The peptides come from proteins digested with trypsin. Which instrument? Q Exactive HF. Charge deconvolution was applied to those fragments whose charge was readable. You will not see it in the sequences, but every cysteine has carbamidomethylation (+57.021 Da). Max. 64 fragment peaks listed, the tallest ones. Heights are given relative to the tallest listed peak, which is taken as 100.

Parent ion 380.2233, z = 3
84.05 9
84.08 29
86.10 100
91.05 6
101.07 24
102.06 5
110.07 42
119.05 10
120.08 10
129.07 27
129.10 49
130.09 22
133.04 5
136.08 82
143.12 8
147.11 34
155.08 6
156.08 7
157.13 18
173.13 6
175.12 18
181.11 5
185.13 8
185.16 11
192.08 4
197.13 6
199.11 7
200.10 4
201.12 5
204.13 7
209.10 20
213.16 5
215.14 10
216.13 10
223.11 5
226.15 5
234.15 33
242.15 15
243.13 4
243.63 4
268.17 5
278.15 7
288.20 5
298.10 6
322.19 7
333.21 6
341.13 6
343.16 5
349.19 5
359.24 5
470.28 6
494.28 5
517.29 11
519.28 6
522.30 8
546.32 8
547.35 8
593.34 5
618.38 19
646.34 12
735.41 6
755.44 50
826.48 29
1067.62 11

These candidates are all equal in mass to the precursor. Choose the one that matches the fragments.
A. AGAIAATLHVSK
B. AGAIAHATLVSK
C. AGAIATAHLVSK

Candidate B: AGAIAHATLVSK.

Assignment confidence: 99%
Interpreted peaks: {"y_1": 147.11, "y_2": 234.15, "y_3": 333.21, "y_5": 547.35, "y_6": 618.38, "y_7": 755.44, "y_8": 826.48, "y_9²⁺": 470.28, "y_11": 1067.62, "b_2": 129.07, "b_3": 200.10, "y_1-H2O": 129.10, "y_1-NH3": 130.09, "y_2-H2O": 216.13, "y_4-NH3²⁺": 215.14, "a_2": 101.07, "internal AI-CO": 157.13, "internal AH-CO": 181.11, "internal AI": 185.13, "internal LV-CO": 185.16, "internal AH": 209.10, "internal LV": 213.16, "internal GAI": 242.15, "internal IAH": 322.19, "imm K-NH3": 84.08, "imm L/I": 86.10, "imm H": 110.07}